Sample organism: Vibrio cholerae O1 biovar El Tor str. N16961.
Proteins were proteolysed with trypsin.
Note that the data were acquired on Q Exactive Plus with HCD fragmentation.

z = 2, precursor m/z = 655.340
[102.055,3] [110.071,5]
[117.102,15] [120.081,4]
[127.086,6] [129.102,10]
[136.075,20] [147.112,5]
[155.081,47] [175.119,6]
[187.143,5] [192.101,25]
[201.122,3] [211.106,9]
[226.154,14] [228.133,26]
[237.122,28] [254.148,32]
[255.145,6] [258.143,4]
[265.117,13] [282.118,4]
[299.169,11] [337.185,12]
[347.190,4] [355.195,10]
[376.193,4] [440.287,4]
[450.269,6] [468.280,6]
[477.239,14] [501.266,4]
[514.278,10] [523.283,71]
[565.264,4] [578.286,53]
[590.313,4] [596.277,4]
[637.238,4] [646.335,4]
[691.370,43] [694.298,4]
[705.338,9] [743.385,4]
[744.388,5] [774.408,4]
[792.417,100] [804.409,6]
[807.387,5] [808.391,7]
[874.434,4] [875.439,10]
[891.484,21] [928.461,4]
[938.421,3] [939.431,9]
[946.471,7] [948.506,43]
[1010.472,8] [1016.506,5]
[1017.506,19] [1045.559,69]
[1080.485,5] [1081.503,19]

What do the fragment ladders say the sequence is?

Precursor record: m/z 655.340 | charge 2+ | neutral mass 1308.665 Da.

y series read C-terminus first; origin at water plus a proton (19.018):
y1 175.119: +156.101 = R
y3 376.193: +201.074 = maybe N + S; order not shown
y4 477.239: +101.046 = T
y5 578.286: +101.047 = T
y6 691.370: +113.084 = L/I
y7 792.417: +101.047 = T
y8 891.484: +99.067 = V
y9 948.506: +57.022 = G
y10 1045.559: +97.053 = P
From the last y ion up to MH+: 264.11 = maybe T + Y; order not shown

Together the steps give {264.11}PGVTLTT{201.074}R, with each open stretch written as its mass. Mass does not tell L from I, so L stands for either.

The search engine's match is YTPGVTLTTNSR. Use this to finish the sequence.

264.11 Da is YT, whose residues add up to 264.111.
201.074 Da is NS, whose residues add up to 201.075.
The whole peptide comes to 1308.667 Da, against 1308.665 measured.

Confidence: high
Fragment assignments:
  175.119 y1
  376.193 y3
  477.239 y4
  578.286 y5
  691.370 y6
  792.417 y7
  891.484 y8
  948.506 y9
  1045.559 y10
  523.283 y10++
  265.117 b2
  337.185 y6-H2O++
  774.408 y7-H2O
  514.278 y10-H2O++
  237.122 a2
  646.335 prec-H2O++
  127.086 PG-CO internal
  155.081 PG internal
  201.122 VT internal
  254.148 PGV internal
  258.143 GVT internal
  355.195 TPGV internal
  468.280 PGVTL internal
  136.075 immonium Y